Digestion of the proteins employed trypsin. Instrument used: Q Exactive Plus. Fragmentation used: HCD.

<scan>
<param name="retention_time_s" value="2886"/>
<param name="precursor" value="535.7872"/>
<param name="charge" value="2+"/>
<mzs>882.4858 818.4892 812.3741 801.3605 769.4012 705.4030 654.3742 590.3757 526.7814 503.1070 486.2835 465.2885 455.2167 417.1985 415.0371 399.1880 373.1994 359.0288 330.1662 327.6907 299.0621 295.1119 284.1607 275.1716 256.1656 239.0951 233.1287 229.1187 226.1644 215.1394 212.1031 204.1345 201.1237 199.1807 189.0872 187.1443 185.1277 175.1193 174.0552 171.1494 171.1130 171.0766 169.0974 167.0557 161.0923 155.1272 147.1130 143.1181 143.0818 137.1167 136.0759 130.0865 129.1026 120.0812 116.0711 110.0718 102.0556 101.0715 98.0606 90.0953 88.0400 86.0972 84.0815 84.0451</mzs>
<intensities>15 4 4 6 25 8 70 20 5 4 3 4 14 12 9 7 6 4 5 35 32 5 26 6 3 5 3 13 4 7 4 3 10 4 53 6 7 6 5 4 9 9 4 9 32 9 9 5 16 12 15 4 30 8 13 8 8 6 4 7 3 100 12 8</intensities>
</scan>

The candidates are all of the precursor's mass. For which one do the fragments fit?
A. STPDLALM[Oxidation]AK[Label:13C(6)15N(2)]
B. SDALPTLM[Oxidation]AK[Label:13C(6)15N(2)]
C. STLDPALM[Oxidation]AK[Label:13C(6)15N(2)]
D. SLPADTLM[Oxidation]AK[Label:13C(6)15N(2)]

Option C. A count of matched b and y ions gives 6 for A, 4 for B, 10 for C and 5 for D.

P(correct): 99%
Assignments: 86.0972 immonium L/I, 88.0400 immonium D, 137.1167 y1-18, 155.1272 y1, 161.0923 a2, 169.0974 internal-PA, 171.0766 b2-18, 185.1277 internal-AL, 187.1443 internal-TL-28, 189.0872 b2, 201.1237 internal-LD-28, 215.1394 internal-TL, 226.1644 y2, 229.1187 internal-LD, 284.1607 b3-18, 327.6907 y6(2+), 330.1662 internal-TLD, 373.1994 y3, 399.1880 b4-18, 417.1985 b4, 486.2835 y4, 526.7814 precursor-18(2+), 590.3757 y6-64, 654.3742 y6, 705.4030 y7-64, 769.4012 y7, 818.4892 y8-64, 882.4858 y8